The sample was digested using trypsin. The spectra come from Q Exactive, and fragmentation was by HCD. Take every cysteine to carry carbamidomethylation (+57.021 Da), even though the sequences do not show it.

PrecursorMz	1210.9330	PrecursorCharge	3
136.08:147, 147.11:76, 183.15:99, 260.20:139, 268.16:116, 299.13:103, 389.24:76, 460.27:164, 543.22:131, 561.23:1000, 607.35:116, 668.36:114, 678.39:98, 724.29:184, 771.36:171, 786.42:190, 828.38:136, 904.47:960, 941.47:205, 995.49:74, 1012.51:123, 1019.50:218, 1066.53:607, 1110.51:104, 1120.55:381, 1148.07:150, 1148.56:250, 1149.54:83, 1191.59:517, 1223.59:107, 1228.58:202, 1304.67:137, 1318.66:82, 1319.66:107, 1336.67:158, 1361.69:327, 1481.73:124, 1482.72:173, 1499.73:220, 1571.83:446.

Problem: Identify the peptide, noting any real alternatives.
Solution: VAGNGPLGEAEDLLYPGGSFDPLGLATDPEAFAELK (confidence 99%)

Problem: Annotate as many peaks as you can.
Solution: y1 +K = 147.11; y2 +L = 260.20; y3 +E = 389.24; y4 +A = 460.27; y5 +F = 607.35; y8 +PEA = 904.47; y9 +D = 1019.50; y10 +T = 1120.55; y11 +A = 1191.59; y12 +L = 1304.67; y13 +G = 1361.69; y15 +PL = 1571.83; y15++ = 786.42; y21++ = 1066.53; y22++ +Y = 1148.07; y25++ +DLL = 1318.66; b12 = 1110.51; b13 +L = 1223.59; b14 +L = 1336.67; b15 +Y = 1499.73; b14-NH3 = 1319.66; b15-H2O = 1481.73; b15-NH3 = 1482.72; internal-GPL = 268.16; internal-PGGS = 299.13; internal-PGGSFD = 561.23; imm. Y = 136.08

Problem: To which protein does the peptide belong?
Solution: Chlorophyll a-b binding protein 2, chloroplastic (LHCB1.1, P0CJ48), residues 177 to 212 (not unique: other genes encoding it, 3).

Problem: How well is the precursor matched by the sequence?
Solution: The m/z should be 1210.9332 in theory, so the error is -0.2 ppm.

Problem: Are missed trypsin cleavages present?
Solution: Zero.